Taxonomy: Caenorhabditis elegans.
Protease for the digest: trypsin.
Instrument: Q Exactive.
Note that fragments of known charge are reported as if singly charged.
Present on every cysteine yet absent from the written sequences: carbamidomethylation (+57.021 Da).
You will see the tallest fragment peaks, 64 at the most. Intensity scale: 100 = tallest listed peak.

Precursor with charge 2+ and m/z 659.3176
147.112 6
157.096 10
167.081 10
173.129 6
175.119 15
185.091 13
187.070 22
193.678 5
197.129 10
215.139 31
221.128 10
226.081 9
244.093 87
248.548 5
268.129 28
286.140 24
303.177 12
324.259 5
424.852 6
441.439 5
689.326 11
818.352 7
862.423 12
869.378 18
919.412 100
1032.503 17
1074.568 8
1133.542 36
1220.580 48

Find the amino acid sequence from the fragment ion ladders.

With a charge of 2+, the precursor at m/z 659.3176 amounts to 1316.621 Da as a neutral molecule.

y series, C-terminal end first, starting from the mass of water plus a proton (19.018):
y1 175.119: +156.101 = R
y2 303.177: +128.058 = Q
y ion 689.326: +386.149 = a gap, left open
y ion 818.352: +129.026 = E
y ion 919.412: +101.060 = T
y ion 1032.503: +113.091 = L/I
y ion 1133.542: +101.039 = T
y ion 1220.580: +87.038 = S
Last y ion to MH+: 97.05 = P

From a start of one proton (1.007), the b ions read from the N-terminal end:
b2 185.091: +184.084 = possibly P + S
b3 286.140: +101.049 = T

These steps get as far as PSTLTE(386.149 Da)QR, leaving the gaps open. I and L are not distinguished.

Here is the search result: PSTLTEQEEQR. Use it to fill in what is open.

- QEE: calculated 386.144, observed 386.149
Calculated mass 1316.621 Da; observed 1316.621 Da.

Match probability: 99%
Labelled peaks: y1 175.119, y2 303.177, y5 689.326, y6 818.352, y7 919.412, y8 1032.503, y9 1133.542, y10 1220.580, b2 185.091, b3 286.140, b2-H2O 167.081, b3-H2O 268.129, b8-NH3 869.378, a2 157.096, int TL-H2O 197.129, int TL 215.139